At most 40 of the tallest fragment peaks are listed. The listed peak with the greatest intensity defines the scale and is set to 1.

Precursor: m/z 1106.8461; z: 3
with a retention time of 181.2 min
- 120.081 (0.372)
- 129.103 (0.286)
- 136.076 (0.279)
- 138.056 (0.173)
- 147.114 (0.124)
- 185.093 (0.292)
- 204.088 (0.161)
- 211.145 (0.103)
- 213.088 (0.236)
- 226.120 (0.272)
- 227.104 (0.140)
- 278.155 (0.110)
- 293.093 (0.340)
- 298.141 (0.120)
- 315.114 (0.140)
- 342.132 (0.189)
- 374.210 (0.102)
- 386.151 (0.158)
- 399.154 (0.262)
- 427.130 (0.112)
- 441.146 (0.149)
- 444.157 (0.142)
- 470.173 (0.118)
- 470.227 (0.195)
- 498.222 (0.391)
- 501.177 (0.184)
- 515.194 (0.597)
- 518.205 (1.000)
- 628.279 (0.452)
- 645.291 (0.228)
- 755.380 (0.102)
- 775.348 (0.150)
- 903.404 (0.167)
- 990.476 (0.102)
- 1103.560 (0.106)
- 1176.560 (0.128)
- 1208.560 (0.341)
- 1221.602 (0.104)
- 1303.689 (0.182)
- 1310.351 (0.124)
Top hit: [Carbamidomethyl]-C[Carbamidomethyl]PEALFQPSFLGM[Oxidation]ESC[Carbamidomethyl]GIHETVYNSIMK, speculative, 35% or [Carbamidomethyl]-C[Carbamidomethyl]PEALFQP[Oxidation]SFLGMESC[Carbamidomethyl]GIHETVYNSIMK, speculative, 5%
Assignments (top candidate): 147.114: y1; 278.155: y2; 755.380: y6; 1221.602: y10; 1208.560: y21^2+; 315.114: b2; 444.157: b3; 515.194: b4; 628.279: b5; 775.348: b6; 903.404: b7; 129.103: y1-18; 374.210: y3-17; 1176.560: y21-64^2+; 298.141: PEA internal; 120.081: imm F; 136.076: imm Y

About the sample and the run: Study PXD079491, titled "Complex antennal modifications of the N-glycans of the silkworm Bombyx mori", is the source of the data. The sample was sourced from Bombyx mori. Sample conditions: extract: HILIC glycopeptide enrichment, trypsin in-solution digest. The proteins had been digested by trypsin. Instrument used: Q Exactive HF. Fragmentation used: HCD.